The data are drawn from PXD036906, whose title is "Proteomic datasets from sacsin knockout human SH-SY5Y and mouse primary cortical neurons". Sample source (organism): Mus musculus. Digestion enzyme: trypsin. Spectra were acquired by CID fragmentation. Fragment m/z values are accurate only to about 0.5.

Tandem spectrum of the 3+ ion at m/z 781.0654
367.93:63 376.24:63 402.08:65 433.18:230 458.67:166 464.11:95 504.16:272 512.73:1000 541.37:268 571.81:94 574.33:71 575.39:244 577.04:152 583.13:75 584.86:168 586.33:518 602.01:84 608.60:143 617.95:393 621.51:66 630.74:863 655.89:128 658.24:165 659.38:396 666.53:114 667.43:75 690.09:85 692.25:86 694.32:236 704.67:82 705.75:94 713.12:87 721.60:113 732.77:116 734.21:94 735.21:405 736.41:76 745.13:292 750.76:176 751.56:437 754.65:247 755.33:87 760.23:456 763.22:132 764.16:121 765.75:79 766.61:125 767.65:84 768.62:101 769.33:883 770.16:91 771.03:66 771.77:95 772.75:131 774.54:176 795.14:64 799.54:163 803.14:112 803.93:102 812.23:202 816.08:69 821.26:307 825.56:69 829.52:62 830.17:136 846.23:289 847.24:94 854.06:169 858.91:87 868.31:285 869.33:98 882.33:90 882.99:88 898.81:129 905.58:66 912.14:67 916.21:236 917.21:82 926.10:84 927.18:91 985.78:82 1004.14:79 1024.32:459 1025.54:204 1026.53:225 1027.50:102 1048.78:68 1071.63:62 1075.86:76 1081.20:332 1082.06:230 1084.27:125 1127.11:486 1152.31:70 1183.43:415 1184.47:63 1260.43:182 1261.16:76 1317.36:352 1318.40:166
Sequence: (tmt)-VQEC(cam)AVSWAGPPGDLGAEIR 90%
Modifications: a TMT 6/10/11-plex tag on the N-terminus and carbamidomethylation on C4
Elemental formula: C99[13C]4H162N27[15N]O32S
Calculated monoisotopic mass: 2340.1735 Da
Precursor error: +0.4 ppm
Explained intensity: 30%
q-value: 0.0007
Protein: Membrane-associated guanylate kinase, WW and PDZ domain-containing protein 3 (Magi3, Q9EQJ9)
Observed mass: 2340.174 Da
Order taken from the database: V1-V6, S7-W8, G13-D14, G16-R20
What each peak is:
512.73: y(10)(2+)
541.37: y(11)(2+)
630.74: b(9)(2+)
658.24: y(6)
659.38: b(10)(2+)
713.12: y(14)(2+)
812.23: y(8)-18
830.17: y(8)
898.81: b(15)(2+)
916.21: b(6)
917.21: b(6) isotope
927.18: y(9)
1024.32: y(10)
1081.20: y(11)
1082.06: y(11) isotope
1152.31: y(12)
1260.43: b(9)
1317.36: b(10)
1318.40: b(10) isotope